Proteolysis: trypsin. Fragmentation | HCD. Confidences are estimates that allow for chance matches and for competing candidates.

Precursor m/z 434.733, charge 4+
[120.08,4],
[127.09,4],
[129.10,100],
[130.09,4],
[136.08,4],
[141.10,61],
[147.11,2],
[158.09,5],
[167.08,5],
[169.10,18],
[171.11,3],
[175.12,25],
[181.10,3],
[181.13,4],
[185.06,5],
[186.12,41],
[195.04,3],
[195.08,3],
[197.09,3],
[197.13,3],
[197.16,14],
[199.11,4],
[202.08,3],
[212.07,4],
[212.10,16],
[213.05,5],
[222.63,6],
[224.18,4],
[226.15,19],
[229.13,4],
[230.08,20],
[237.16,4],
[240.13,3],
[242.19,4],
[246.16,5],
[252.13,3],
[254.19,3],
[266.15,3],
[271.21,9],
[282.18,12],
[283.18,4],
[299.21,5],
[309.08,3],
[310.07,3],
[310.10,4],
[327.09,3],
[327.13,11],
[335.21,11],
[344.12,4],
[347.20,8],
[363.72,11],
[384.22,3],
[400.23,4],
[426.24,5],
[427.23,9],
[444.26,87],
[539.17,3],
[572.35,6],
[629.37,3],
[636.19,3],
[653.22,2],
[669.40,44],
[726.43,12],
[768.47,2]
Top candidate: (cam)-KIPNDNDNVPKPTAR (prob. 65%) / K(cam)IPNDNDNVPKPTAR (prob. 20%)
The peaks do not settle the modification site.
Measured neutral mass: 1734.903 Da
Matched peaks (top candidate):
175.12 → y1 +R
246.16 → y2 +A
347.20 → y3 +T
444.26 → y4 +P
222.63 → y4(2+)
572.35 → y5 +K
669.40 → y6 +P
335.21 → y6(2+)
768.47 → y7 +V
186.12 → b1 +(cam)-K
299.21 → b2 +I
158.09 → y1-17
229.13 → y2-17
426.24 → y4-18
427.23 → y4-17
282.18 → b2-17
141.10 → b2-18(2+)
271.21 → a2
171.11 → int. PT-28
181.10 → int. PT-18
197.13 → int. VP
199.11 → int. PT
202.08 → int. ND-28
212.10 → int. PN
226.15 → int. PK
230.08 → int. ND
327.13 → int. PND
344.12 → int. NDN